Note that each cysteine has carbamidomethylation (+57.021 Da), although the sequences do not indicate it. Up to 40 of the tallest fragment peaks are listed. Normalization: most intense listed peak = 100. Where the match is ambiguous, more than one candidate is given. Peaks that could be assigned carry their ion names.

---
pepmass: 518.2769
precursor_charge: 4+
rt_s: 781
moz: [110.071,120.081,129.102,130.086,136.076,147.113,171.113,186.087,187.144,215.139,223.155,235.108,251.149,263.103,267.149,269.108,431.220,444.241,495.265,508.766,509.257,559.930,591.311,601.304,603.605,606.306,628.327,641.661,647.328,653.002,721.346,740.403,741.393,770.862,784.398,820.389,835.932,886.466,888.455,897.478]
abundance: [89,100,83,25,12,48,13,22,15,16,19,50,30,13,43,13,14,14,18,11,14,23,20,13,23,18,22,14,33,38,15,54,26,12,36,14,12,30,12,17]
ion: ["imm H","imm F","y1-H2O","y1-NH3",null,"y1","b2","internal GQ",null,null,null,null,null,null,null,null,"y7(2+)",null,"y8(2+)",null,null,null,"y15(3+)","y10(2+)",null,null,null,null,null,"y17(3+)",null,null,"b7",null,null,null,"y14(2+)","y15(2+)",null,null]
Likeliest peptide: IGQTNVQKPDKHEGFMLK, high, 99%
Modified residues: none
Formula: C91H148N26O27S
Theoretical neutral mass: 2069.0728 Da
Error: +2.7 ppm
Share of listed intensity explained: 50%
Backbone bonds with an ion: 9 of 17
Precursor neutral mass: 2069.078 Da
Order taken from the database: N5-Q7, P9-D10, H12-L17

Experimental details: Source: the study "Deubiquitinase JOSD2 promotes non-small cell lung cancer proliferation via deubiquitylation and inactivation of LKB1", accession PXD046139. Sample species: Homo sapiens. Recorded for this sample: material: cell lysate affinity pull-down. Digested with trypsin. Instrument: Q Exactive Plus; fragmentation: HCD.